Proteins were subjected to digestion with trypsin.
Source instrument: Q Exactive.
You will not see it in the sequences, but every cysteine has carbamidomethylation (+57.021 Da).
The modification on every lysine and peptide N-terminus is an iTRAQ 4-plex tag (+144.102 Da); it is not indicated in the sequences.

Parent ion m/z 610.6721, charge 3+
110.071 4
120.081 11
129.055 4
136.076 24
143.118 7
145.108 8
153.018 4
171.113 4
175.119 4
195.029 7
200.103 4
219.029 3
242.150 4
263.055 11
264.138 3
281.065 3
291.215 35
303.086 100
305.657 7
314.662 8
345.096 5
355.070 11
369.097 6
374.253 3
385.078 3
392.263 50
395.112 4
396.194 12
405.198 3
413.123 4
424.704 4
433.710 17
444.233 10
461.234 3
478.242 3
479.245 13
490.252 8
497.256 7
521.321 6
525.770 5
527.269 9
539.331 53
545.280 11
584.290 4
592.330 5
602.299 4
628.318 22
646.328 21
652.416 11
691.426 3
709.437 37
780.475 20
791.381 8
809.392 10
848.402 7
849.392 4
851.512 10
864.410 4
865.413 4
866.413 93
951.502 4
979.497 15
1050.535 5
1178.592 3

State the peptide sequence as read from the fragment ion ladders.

Neutral mass 1828.994 Da (precursor m/z 610.6721, 3+).

y ions in order from the C-terminus, measured from water plus a proton (19.018):
y1 291.215: +272.197 = K(+144.10)
y2 392.263: +101.048 = T
y3 539.331: +147.068 = F
y4 652.416: +113.085 = L/I
y5 709.437: +57.021 = G
y6 780.475: +71.038 = A
y7 851.512: +71.037 = A
Difference between MH+ and the last y ion: 978.49 = a gap, not read here

b series, N-terminal residue first, counted from a proton (1.007):
b(n) 444.233: +443.226 = a gap, not read here
b(n) 545.280: +101.047 = T
b(n) 646.328: +101.048 = T
b(n) 809.392: +163.064 = Y
b(n) 866.413: +57.021 = G
b(n) 979.497: +113.084 = L/I
b(n) 1050.535: +71.038 = A
b(n) 1178.592: +128.057 = a mass that would fit Q, or A + G

Sequence with mass gaps: [443.226 Da]TTYGLAAGLFTK. L = Leu or Ile.

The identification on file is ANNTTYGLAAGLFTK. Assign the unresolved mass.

(+144.10)-ANN accounts for the 443.226 gap (calc. 443.225).
The peptide's calculated mass is 1828.993 Da.

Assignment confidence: 0.99
Fragment ions: 291.215 is y1, 392.263 is y2, 539.331 is y3, 652.416 is y4, 709.437 is y5, 780.475 is y6, 851.512 is y7, 444.233 is b3, 545.280 is b4, 646.328 is b5, 809.392 is b6, 866.413 is b7, 979.497 is b8, 1050.535 is b9, 1178.592 is b11, 374.253 is y2-H2O, 521.321 is y3-H2O, 691.426 is y5-H2O, 527.269 is b4-H2O, 628.318 is b5-H2O, 791.381 is b6-H2O, 848.402 is b7-H2O, 849.392 is b7-NH3, 951.502 is a8, 143.118 is GL-CO internal, 171.113 is GL internal, 200.103 is AAG internal, 242.150 is GLA internal, 120.081 is immonium F, 136.076 is immonium Y, 145.108 is cleaved tag